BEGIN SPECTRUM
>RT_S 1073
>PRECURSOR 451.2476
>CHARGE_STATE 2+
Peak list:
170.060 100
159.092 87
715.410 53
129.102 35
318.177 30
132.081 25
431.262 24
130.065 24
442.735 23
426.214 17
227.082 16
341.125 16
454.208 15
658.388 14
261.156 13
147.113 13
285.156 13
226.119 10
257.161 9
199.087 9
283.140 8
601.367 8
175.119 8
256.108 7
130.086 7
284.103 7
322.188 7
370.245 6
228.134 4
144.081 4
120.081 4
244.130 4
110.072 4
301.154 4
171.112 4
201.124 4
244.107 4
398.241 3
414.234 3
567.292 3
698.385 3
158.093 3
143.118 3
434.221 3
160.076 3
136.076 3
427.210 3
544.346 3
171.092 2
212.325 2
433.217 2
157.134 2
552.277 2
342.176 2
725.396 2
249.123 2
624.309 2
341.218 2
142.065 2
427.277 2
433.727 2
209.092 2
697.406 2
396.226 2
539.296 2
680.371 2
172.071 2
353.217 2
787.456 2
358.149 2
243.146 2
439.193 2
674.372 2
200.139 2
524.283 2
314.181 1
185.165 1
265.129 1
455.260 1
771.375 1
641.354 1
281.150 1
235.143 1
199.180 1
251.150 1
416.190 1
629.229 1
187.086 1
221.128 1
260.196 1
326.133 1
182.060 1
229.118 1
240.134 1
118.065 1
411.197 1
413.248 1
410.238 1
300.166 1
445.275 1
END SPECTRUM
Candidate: WGGGILGNK 99%
Modified residues: none
Theoretical neutral mass: 900.4818 Da
Precursor error: -1.2 ppm
Backbone bonds with an ion: 8 of 8
Observed mass: 900.481 Da
Cleavage: one end was not made by the enzyme
Order not fixed by the main ion series: none
Identified fragments: 129.102 (y1-18) | 130.086 (y1-17) | 147.113 (y1) | 159.092 (immonium W) | 172.071 (internal GGG) | 228.134 (internal GGI) | 243.146 (y2-18) | 244.107 (b2) | 244.130 (y2-17) | 261.156 (y2) | 285.156 (internal LGN) | 300.166 (y3-18) | 301.154 (y3-17) | 318.177 (y3) | 341.218 (internal GGIL) | 358.149 (b4) | 398.241 (internal ILGN) | 413.248 (y4-18) | 414.234 (y4-17) | 431.262 (y4) | 442.735 (prec-17^2) | 544.346 (y5) | 601.367 (y6) | 658.388 (y7) | 698.385 (y8-17) | 715.410 (y8)

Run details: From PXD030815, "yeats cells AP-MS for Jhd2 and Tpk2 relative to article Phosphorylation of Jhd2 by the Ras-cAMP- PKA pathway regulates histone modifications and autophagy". Organism of origin: Saccharomyces cerevisiae. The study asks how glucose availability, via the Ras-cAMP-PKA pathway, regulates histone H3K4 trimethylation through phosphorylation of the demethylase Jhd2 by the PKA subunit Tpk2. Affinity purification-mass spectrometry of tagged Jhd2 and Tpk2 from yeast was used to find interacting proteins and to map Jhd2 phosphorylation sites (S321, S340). Experimental condition: material: affinity-purified protein complexes from cell lysate; medium: YPD rich medium; time: grown to OD600 1.0; extract: anti-FLAG or IgG bead affinity purification, on-bead trypsin digest. The digest was prepared with trypsin. Data were collected with HCD fragmentation on Q Exactive HF.